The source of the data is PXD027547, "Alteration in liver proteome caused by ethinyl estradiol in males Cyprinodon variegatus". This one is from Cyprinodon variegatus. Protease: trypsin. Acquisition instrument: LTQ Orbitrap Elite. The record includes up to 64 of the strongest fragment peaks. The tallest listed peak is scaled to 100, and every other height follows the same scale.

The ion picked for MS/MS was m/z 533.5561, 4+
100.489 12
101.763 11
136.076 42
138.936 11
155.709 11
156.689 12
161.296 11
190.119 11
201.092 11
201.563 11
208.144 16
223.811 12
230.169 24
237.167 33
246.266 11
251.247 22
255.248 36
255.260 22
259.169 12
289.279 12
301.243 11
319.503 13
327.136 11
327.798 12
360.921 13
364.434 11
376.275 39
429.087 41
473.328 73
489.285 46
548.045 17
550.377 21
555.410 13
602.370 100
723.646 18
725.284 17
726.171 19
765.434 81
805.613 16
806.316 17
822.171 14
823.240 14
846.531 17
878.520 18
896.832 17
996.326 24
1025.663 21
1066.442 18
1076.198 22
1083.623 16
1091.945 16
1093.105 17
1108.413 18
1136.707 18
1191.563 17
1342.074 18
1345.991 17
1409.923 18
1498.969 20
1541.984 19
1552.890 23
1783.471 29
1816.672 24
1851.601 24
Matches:
#1 [+229.1629]-STALYIYTSGTTGLPK[+229.1629] [probable, 90%]
Molecular formula: C92[13C]8H161N19[15N]2O29 | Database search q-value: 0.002 | Organism: Cyprinodon variegatus | Residues the ladder does not order: S1-A3, Y7-L14
Fragment ions:
100.489 12 none
101.763 11 none
136.076 42 Y immonium
138.936 11 none
155.709 11 none
156.689 12 none
161.296 11 none
190.119 11 none
201.092 11 none
201.563 11 none
208.144 16 none
223.811 12 none
230.169 24 cleaved tag
237.167 33 y2++
246.266 11 none
251.247 22 none
255.248 36 none
255.260 22 none
259.169 12 none
289.279 12 none
301.243 11 none
319.503 13 none
327.136 11 none
327.798 12 none
360.921 13 none
364.434 11 none
376.275 39 y1
429.087 41 none
473.328 73 y2
489.285 46 b3
548.045 17 none
550.377 21 none
555.410 13 none
602.370 100 b4
723.646 18 none
725.284 17 none
726.171 19 none
765.434 81 b5
805.613 16 none
806.316 17 none
822.171 14 none
823.240 14 none
846.531 17 none
878.520 18 b6
896.832 17 none
996.326 24 none
1025.663 21 none
1066.442 18 none
1076.198 22 none
1083.623 16 none
1091.945 16 none
1093.105 17 none
1108.413 18 none
1136.707 18 none
1191.563 17 none
1342.074 18 none
1345.991 17 none
1409.923 18 none
1498.969 20 none
1541.984 19 none
1552.890 23 none
1783.471 29 none
1816.672 24 none
1851.601 24 none